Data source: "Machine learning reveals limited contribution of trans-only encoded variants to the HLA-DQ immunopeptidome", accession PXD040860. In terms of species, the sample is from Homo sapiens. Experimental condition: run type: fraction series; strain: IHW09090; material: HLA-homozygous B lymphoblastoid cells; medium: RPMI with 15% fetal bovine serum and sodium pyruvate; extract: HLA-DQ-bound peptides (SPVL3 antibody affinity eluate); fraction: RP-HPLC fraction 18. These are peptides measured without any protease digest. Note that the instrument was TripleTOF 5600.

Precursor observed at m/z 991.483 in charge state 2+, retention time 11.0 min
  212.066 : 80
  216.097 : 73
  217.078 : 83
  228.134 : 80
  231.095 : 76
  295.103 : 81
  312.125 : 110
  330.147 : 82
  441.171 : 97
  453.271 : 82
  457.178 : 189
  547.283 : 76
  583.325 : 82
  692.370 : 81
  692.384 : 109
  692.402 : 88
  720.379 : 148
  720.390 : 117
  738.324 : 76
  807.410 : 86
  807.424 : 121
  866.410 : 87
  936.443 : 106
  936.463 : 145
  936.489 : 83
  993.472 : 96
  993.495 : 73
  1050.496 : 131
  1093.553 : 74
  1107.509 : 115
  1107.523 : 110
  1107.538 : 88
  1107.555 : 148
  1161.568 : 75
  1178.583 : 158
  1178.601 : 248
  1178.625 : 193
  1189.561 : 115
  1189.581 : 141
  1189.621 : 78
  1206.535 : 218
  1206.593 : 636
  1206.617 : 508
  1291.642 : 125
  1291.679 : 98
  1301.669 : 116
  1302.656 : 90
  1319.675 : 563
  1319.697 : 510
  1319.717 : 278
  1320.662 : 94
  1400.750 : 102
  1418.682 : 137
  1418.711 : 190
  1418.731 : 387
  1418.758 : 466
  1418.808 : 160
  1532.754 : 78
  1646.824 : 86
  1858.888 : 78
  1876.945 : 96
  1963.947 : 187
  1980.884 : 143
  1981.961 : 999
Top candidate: [Acetyl]-ALNKNHSEGGGVIVNNTES - 70%; else ALNK[Acetyl]NHSEGGGVIVNNTES - 30%
The site of the modification is ambiguous.
Species: Homo sapiens; Precursor neutral mass: 1980.951 Da
Explained peaks (best match):
  583.325 b5
  720.379 b6
  807.410 b7
  936.463 b8
  993.472 b9
  1050.496 b10
  1107.523 b11
  1206.593 b12
  1319.675 b13
  1418.731 b14
  1532.754 b15
  1646.824 b16
  1876.945 b18
  217.078 y2-H2O
  1189.561 b12-NH3
  1301.669 b13-H2O
  1302.656 b13-NH3
  1400.750 b14-H2O
  1858.888 b18-H2O
  692.384 a6
  1291.679 a13
  1981.961 parent